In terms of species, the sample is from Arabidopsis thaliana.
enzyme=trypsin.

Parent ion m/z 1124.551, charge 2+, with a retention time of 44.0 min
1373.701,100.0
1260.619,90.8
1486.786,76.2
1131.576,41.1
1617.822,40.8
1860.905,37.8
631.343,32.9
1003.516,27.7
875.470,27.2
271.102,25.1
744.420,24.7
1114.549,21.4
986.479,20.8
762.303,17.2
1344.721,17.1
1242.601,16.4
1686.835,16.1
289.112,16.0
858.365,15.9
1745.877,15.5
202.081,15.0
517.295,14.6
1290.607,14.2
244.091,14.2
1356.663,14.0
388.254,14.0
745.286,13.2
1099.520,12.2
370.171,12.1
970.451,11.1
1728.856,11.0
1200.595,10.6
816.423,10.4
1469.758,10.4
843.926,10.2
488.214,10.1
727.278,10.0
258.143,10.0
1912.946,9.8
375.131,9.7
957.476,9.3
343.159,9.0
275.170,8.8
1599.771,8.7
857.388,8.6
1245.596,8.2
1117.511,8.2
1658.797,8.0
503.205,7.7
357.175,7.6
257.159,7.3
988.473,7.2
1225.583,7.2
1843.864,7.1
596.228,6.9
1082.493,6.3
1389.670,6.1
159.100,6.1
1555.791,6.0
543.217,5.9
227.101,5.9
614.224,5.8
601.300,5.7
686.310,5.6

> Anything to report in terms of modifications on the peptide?
None.

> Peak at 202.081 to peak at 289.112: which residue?
The observed gap, 87.031, agrees with the residue mass of serine (S), 87.032.

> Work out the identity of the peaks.
y2 +QK: 275.170
y3 +L: 388.254
y4 +E: 517.295
y5 +N: 631.343
y6 +L: 744.420
y8 +QM: 1003.516
y9 +Q: 1131.576
y10 +E: 1260.619
y11 +L: 1373.701
y12 +L: 1486.786
y13 +M: 1617.822
y14 +Q: 1745.877
y15 +D: 1860.905
b2 +SN: 202.081
b3 +S: 289.112
b5 +VD: 503.205
b7 +QM: 762.303
b9 +LL: 988.473
b10 +E: 1117.511
y2-H2O: 257.159
y2-NH3: 258.143
y9-NH3: 1114.549
y10-H2O: 1242.601
y11-NH3: 1356.663
y12-NH3: 1469.758
y14-NH3: 1728.856
y15-NH3: 1843.864
b3-H2O: 271.102
b4-H2O: 370.171
b8-NH3: 858.365
b9-H2O: 970.451
int(DQ): 244.091
int(VDQ): 343.159
int(LNE): 357.175
int(DQM): 375.131
int(DQML): 488.214

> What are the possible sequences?
SNSVDQMLLEQQMLNELQK
Match probability: 0.99

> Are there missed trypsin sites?
Missed sites: 0.

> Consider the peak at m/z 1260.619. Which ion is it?
Assignment for m/z 1260.619: y10, i.e. the last 10 residues (EQQMLNELQK), charge 1+.